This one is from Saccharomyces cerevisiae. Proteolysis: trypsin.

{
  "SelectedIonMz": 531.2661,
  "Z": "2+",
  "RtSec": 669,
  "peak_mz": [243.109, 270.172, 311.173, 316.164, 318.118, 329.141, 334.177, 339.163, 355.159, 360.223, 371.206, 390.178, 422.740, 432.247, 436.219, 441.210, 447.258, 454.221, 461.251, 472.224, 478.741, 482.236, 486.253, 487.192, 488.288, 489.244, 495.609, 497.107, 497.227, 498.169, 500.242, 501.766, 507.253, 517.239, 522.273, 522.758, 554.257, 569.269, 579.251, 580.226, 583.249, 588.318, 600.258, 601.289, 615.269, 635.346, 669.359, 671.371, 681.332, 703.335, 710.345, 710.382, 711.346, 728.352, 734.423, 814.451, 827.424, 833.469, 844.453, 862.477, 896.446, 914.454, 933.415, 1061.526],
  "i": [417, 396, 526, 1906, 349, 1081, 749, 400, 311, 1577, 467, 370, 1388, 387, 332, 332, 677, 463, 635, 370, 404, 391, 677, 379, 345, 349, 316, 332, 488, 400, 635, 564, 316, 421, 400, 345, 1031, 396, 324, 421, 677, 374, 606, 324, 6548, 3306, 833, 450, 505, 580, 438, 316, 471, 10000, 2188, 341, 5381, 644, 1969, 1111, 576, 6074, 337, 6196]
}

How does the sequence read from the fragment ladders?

Given a precursor m/z of 531.2661 and a charge of 2+, the neutral mass equals 1060.518 Da.

From the C-terminus, the y series, with water plus one proton (19.018) as its origin:
y 371.206: +352.188 = a gap that this step does not resolve
y 500.242: +129.036 = E
y 615.269: +115.027 = D
y 728.352: +113.083 = L/I
y 827.424: +99.072 = V
y 914.454: +87.030 = S
The whole peptide (MH+) lies 147.07 above the last y ion, matching F

Series: b; read from: N-terminus; start: a proton (1.007):
b 334.177: +333.170 = a gap that this step does not resolve
b 447.258: +113.081 = L/I

Together the steps give FSVLDE<gap 352.188>, with each open stretch written as its mass. Any L could be I.

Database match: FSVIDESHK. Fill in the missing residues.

352.188 = SHK (calculated 352.186)
The whole peptide comes to 1060.519 Da, against 1060.518 measured.

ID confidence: 0.99
Fragment annotation: 728.35 [y6]; 615.27 [y5]; 1061.53 [parent]; 914.45 [y8]; 827.42 [y7]; 316.16 [b3-H2O]; 334.18 [b3]; 447.26 [b4]; 500.24 [y4]; 896.45 [y8-H2O]; 371.21 [y3]; 710.35 [y6-H2O]; 482.24 [y4-H2O]; 522.76 [parent-NH3(2+)]